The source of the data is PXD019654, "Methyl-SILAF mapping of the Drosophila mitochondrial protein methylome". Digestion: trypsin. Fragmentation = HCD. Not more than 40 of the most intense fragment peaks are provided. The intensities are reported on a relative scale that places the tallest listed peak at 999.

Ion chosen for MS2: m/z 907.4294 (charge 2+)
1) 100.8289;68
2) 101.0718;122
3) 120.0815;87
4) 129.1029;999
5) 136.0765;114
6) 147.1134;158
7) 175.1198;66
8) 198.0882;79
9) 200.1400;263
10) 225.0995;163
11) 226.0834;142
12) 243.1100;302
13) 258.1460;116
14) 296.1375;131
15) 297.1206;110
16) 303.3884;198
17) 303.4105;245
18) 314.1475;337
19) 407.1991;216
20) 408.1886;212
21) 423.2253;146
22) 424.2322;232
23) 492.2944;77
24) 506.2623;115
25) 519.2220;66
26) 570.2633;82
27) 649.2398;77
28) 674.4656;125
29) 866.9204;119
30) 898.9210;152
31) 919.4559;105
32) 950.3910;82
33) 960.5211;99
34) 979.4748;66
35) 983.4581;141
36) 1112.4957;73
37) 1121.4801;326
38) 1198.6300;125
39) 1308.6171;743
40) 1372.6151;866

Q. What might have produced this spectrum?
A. QNAKPYEGENLM[Oxidation]FEK (99%)

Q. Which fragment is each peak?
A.
| m/z | ion |
|---|---|
| 129.1029 | y1-H2O |
| 1372.6151 | y11 |
| 1308.6171 | y11-CH4SO |
| 314.1475 | b3 |
| 243.1100 | b2 |
| 200.1400 | internal AK |
| 424.2322 | b4-H2O |
| 407.1991 | b7-H2O++ |
| 225.0995 | b2-H2O |
| 147.1134 | y1 |
| 898.9210 | precursor-NH3++ |
| 423.2253 | y3 |
| 226.0834 | b2-NH3 |
| 983.4581 | y8 |
| 296.1375 | b3-H2O |
| 101.0718 | a1 |
| 258.1460 | y2-H2O |
| 506.2623 | y4-CH4SO |
| 136.0765 | Imm-Y |
| 297.1206 | b3-NH3 |
| 919.4559 | y8-CH4SO |
| 120.0815 | Imm-F |
| 570.2633 | y4 |
| 1112.4957 | y9 |

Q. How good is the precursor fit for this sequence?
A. Calc. m/z 907.4249, error +5.0 ppm.

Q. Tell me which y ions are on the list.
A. y1, y3, y4, y8, y9 and y11.

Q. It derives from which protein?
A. Glutamate dehydrogenase, mitochondrial (Gdh, P54385), residues 353 to 367.

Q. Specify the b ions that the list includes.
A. b2 and b3.